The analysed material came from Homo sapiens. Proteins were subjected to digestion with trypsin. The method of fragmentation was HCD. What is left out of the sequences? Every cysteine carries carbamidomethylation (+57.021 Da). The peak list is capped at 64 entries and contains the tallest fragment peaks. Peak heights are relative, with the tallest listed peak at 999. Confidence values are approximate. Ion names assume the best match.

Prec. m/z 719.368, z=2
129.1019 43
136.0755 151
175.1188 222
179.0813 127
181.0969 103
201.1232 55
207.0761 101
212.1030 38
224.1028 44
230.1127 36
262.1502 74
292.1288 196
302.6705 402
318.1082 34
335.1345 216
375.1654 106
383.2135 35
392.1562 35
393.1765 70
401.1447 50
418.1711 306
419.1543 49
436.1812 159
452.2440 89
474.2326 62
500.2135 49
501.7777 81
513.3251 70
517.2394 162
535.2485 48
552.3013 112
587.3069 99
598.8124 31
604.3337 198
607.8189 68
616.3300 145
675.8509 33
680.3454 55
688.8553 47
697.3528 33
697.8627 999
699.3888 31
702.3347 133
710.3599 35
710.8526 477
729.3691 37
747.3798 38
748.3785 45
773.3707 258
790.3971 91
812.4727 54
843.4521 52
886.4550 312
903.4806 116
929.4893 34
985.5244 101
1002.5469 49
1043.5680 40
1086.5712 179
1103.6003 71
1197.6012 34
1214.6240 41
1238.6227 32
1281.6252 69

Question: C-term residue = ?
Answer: R, that is, arginine.

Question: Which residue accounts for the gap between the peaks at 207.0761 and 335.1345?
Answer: The two peaks differ by 128.0584; this matches glutamine (Q), residue mass 128.0586.

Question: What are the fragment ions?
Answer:
- 175.1188: y1
- 604.3337: y4
- 790.3971: y6
- 903.4806: y7
- 452.2440: y7^2
- 1002.5469: y8
- 501.7777: y8^2
- 1103.6003: y9
- 552.3013: y9^2
- 616.3300: y10^2
- 207.0761: b1
- 335.1345: b2
- 436.1812: b3
- 535.2485: b4
- 587.3069: y4-NH3
- 773.3707: y6-NH3
- 886.4550: y7-NH3
- 985.5244: y8-NH3
- 1086.5712: y9-NH3
- 1214.6240: y10-NH3
- 607.8189: y10-NH3^2
- 318.1082: b2-NH3
- 418.1711: b3-H2O
- 419.1543: b3-NH3
- 517.2394: b4-H2O
- 179.0813: a1
- 710.3599: prec-H2O^2
- 710.8526: prec-NH3^2
- 201.1232: internal TV
- 212.1030: internal QT-H2O
- 230.1127: internal QT
- 136.0755: immonium Y

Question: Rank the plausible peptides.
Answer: [Carbamyl]-YQTVIADICRR, 0.99

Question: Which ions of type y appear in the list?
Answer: y1, y4, y6, y7, y8, y9 and y10.

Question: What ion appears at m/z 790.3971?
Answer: At m/z 790.3971 the ion is y6, which denotes the last 6 residues (ADICRR), charge 1+.